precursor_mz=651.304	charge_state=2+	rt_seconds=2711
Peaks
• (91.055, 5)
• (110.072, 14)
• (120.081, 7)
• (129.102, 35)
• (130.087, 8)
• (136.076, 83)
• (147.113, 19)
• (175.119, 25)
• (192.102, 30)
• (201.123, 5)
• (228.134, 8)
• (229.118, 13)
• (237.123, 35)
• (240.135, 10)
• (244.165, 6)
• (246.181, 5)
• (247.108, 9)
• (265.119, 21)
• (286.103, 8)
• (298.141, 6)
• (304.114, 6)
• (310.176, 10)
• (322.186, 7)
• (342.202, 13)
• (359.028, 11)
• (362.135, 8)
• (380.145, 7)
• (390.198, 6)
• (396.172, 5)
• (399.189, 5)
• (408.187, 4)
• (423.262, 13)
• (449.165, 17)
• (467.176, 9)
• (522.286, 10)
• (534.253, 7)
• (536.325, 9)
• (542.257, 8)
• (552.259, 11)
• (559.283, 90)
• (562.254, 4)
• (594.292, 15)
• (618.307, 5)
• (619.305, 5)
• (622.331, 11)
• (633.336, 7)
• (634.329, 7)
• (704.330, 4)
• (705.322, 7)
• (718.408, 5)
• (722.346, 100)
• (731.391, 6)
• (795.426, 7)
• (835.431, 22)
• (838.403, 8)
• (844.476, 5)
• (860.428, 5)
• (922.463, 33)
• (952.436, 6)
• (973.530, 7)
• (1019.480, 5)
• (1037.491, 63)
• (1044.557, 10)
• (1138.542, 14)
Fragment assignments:
mz,ion
722.35,y6
559.28,y5
136.08,imm(Y)
1037.49,y9
237.12,a2
922.46,y8
175.12,y1
835.43,y7
265.12,b2
449.17,b4-H2O
1138.54,y10
467.18,b4
247.11,b2-H2O
362.14,b3-H2O
286.10,int(TN[Deamidated]S-H2O)
542.26,y5-NH3
705.32,y6-NH3
380.15,b3
304.11,int(TN[Deamidated]S)
201.12,int(SI)
1019.48,y9-H2O
704.33,y6-H2O
562.25,b5-H2O
Hits: {"YTN[Deamidated]SIYPASER": "99%"}
Calculated monoisotopic mass: 1300.5935 Da
Explained intensity: 60%
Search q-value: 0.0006
From protein: RagB/SusD domain protein (PBR_0731, D8DT52)
Protein positions: 318-328
Protein's organism: Segatella baroniae
Neutral mass: 1300.593 Da
Stretches of unproven order: P7-E10

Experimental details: Taxon: Segatella baroniae B14. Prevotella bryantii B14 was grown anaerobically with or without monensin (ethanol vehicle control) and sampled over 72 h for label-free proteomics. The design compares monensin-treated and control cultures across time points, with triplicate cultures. Sample conditions: strain: B14; material: cells; medium: M2-B. For digestion, trypsin was used. The mass spectrometer used was Q Exactive HF, with HCD as the fragmentation method.